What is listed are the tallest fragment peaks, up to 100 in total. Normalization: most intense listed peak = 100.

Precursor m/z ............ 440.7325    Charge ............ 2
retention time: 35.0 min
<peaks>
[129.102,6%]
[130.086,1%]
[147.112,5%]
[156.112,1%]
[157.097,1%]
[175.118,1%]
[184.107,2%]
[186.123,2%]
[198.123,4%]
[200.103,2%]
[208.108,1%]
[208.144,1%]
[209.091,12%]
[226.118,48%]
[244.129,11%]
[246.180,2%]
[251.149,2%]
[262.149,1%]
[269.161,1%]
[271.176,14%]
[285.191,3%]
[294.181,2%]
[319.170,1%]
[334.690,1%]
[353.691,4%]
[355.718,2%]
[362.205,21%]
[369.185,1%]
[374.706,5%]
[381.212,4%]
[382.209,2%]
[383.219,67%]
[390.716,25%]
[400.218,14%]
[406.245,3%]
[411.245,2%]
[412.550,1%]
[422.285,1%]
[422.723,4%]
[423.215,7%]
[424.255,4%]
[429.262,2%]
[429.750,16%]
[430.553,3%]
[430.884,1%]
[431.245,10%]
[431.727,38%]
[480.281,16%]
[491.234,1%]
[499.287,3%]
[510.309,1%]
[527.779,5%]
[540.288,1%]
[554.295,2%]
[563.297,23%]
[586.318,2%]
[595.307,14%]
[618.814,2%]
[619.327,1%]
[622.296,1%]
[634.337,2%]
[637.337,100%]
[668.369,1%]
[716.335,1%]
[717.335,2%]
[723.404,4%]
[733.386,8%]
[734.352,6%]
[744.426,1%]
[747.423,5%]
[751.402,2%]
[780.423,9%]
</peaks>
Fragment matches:
ion	m/z
y1-H2O	129.10
y1-NH3	130.09
y1	147.11
b2-H2O	226.12
b2	244.13
y2	246.18
y5++	319.17
y6-NH3++	374.71
y6++	383.22
prec-H2O++	431.73
PYMV internal	491.23
y4	540.29
y5	637.34
b6-H2O	716.34
b6	734.35
Peptide candidates: {"DKPYMVK": 0.95}
PTMs: none
Matched intensity: 51%
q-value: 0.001
Order not shown by the fragments: Y4-M5

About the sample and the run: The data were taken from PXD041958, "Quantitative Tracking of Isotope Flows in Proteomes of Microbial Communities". Conditions of this sample: organism: acid mine drainage microbial community; material: biofilm; time: time point 0; setting: laboratory bioreactor, 40 °C, aerobic. Protease for the digest: trypsin. MS instrument: LTQ Orbitrap Velos | fragmentation: CID.